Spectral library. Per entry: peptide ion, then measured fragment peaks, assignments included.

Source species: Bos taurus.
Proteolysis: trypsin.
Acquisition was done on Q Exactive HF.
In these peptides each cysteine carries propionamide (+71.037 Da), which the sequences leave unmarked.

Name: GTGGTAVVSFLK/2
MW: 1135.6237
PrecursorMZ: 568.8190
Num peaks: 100
84.0447 6
84.0809 10 immonium K-NH3
86.0603 8
86.0968 100 immonium L/I
86.1029 3
87.0554 6
102.0553 3
110.0714 3
113.0713 11
120.0809 11 immonium F
129.1022 16 y1-H2O
130.0647 5
130.0861 10 y1-NH3
131.0813 21 a2
132.0767 3
136.0756 17
141.0654 7 b2-H2O
143.1173 3
147.1128 21 y1
159.0759 19 b2
159.0915 5
167.0813 19
171.1122 6
175.1186 8
183.0544 5
183.1486 4
185.1647 5
195.0763 18
198.0865 10 b3-H2O
199.1797 8
211.1435 8
213.1587 6
214.1188 5
216.0976 5 b3
226.0824 4
227.1742 7
228.1332 5
234.1438 5
243.1071 5
243.1334 4
244.0923 20
244.1667 11
248.1601 10
259.0745 48
260.1965 4 y2
273.1188 3 b4
289.1266 4
295.1044 5
297.1573 12
299.1706 3
303.5541 4
315.1655 3
319.1979 13
325.1490 22
325.1863 21
327.2015 5
333.2123 4
335.1357 4
341.1805 5
343.1603 55
346.1411 4
348.1297 4
356.1530 3 b5-H2O
357.1755 8
358.2097 11
366.1392 3
368.3497 4
372.1557 10
407.2661 5 y3
411.2227 8
413.2120 4
427.1942 4 b6-H2O
428.2479 6
429.1790 13
432.2794 8
439.2153 3
440.2841 3
448.2155 5
452.2670 7 y9-H2O++
456.2426 13
474.2351 3
494.2984 12 y4
522.2955 3
537.2863 5
546.3253 18
550.8082 4
593.3639 20 y5
657.3350 3
692.4344 17 y6
709.3820 11
745.4216 4
748.3992 5
763.4752 16 y7
766.4088 40
821.4719 7
864.5112 3 y8
879.4962 13
921.5366 5 y9
960.5447 5 y10-H2O
978.5648 12 y10
P(correct): 99%